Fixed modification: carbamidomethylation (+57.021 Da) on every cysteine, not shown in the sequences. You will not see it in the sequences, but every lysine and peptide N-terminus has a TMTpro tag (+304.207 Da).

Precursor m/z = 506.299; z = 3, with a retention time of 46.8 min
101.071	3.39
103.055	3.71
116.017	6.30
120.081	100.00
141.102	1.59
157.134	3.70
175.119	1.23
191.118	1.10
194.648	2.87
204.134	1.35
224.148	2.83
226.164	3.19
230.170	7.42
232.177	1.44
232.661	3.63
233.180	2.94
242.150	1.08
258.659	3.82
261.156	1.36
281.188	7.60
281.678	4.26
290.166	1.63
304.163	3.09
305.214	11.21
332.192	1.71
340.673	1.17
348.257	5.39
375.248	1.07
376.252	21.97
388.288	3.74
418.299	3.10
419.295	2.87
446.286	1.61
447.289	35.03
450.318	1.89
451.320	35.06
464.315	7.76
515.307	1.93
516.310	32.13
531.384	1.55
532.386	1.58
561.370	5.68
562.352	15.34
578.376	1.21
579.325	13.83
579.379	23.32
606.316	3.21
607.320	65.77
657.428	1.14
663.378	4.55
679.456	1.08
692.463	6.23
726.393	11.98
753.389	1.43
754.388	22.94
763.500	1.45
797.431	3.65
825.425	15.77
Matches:
1) AACFAIQK (confidence 0.99)
Modified residues: only the fixed ones; Elemental formula: C56[13C]14H115N13[15N]4O17S; Theoretical neutral mass: 1515.8729 Da; Share of listed intensity explained: 76%; Bonds covered: 7 of 7; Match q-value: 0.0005; Order not shown by the fragments: none
Peak assignments: 120.081: immonium F | 607.320: b3 | 451.320: y1 | 447.289: b2 | 579.379: y2 | 754.388: b4 | 376.252: b1 | 825.425: b5 | 562.352: y2-17 | 579.325: a3 | 726.393: a4 | 305.214: whole tag | 692.463: y3 | 561.370: y2-18 | 348.257: a1 | 281.678: y2-17(2+) | 797.431: a5 | 101.071: immonium Q | 226.164: y1(2+) | 419.295: a2 | 763.500: y4 | 242.150: int IQ

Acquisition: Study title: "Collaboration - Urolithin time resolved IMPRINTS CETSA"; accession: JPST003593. The biological source of the sample is Homo sapiens. Sample details: strain: HEK293; material: cells; fraction: 18. The proteins had been digested by trypsin. Fragmentation: HCD; instrument: Q Exactive.